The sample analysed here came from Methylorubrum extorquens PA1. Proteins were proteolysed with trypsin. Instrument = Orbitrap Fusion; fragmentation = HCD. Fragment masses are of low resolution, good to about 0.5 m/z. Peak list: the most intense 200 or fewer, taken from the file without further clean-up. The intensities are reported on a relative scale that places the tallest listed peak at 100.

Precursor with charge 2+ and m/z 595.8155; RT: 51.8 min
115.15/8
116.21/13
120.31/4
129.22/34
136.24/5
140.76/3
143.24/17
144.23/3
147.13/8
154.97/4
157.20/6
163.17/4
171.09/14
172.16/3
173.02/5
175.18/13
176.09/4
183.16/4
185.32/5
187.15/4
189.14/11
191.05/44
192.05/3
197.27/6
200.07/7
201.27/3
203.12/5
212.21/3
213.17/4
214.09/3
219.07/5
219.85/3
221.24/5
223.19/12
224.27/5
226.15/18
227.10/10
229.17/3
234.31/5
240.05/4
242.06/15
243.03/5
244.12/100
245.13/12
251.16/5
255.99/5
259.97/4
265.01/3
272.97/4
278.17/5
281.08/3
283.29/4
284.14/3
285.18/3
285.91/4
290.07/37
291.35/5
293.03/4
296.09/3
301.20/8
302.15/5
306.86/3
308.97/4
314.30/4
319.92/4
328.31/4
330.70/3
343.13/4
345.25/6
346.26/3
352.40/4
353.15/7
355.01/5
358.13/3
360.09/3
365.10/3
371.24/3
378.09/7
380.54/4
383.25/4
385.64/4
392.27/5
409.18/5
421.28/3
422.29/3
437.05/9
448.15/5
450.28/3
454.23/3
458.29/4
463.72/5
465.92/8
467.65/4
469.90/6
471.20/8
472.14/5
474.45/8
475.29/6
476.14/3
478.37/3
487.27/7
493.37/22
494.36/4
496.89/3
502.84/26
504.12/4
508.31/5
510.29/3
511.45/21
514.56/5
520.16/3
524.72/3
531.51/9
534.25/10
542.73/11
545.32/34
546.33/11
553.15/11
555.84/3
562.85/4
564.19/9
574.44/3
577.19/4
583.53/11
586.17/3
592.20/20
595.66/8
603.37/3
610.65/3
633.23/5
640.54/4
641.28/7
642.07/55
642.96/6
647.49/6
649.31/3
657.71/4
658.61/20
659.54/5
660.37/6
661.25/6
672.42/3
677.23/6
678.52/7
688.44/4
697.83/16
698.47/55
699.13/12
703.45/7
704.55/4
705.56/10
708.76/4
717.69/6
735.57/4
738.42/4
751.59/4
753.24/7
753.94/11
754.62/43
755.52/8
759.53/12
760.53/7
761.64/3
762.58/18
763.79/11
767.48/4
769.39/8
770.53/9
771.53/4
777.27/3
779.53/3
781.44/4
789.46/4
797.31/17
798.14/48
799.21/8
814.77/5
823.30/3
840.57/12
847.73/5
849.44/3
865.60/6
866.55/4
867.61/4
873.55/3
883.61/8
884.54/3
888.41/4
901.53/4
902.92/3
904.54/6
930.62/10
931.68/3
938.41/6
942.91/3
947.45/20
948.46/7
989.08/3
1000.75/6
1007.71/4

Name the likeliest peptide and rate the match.
[Carbamyl]-M[Oxidation]VFPGIKDPK
How sure: 90%

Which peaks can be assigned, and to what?
y2 (244.12); b1 (191.05); y7 (754.62); b2 (290.07); y1-H2O (129.22); b8 (947.45); y2-H2O (226.15); b4 (534.25); b3 (437.05); y7 isotope (755.52); y1 (147.13); y4 (487.27); b8 isotope (948.46); a3 (409.18); y8 (901.53)

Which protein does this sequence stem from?
C-type cytochrome (cycA, A0A1S1P5L5), residues 98 to 107.